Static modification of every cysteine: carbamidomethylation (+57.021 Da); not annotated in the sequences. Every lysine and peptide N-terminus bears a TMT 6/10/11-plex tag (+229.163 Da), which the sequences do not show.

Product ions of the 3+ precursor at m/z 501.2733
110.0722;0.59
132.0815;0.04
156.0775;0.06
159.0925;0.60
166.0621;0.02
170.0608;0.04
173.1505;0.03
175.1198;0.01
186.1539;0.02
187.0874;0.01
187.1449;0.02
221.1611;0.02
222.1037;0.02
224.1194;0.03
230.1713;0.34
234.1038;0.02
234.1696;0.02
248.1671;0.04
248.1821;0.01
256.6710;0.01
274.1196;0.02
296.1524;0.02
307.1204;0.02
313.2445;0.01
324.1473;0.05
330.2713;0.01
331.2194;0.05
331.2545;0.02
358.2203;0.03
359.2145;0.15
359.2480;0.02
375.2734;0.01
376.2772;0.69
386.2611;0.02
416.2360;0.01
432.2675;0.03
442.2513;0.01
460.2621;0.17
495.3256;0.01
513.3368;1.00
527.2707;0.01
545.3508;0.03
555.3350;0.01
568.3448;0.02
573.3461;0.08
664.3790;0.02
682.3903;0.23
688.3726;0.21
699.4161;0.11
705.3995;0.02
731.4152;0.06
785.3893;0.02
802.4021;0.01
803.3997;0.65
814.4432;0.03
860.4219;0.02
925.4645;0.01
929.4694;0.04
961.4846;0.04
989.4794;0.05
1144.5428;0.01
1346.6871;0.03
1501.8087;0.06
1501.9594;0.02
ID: ETIDDWHK
Reliability: confident
Monoisotopic mass: 1500.7978 Da
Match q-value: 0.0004
What each peak is:
376.28  y_1
513.34  y_2
699.42  y_3
814.44  y_4
929.47  y_5
359.21  b_1
460.26  b_2
573.35  b_3
688.37  b_4
803.40  b_5
989.48  b_6
359.25  y_1-NH3
495.33  y_2-H2O
682.39  y_3-NH3
442.25  b_2-H2O
555.34  b_3-H2O
785.39  b_5-H2O
331.22  a_1
432.27  a_2
545.35  a_3
961.48  a_6
1501.81  precursor
296.15  internal WH-CO
324.15  internal WH
110.07  H immonium
159.09  W immonium
230.17  whole tag

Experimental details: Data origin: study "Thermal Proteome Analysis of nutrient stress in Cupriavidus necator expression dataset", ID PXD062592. Sample origin: Cupriavidus necator H16. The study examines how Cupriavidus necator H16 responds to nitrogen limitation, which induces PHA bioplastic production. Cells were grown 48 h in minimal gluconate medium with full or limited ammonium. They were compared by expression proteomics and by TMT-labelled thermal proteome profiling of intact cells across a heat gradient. The sample was digested using trypsin. The instrument used was Q Exactive. These are deconvoluted peaks, so an ion of higher charge, the precursor included, can appear at its 1+ m/z.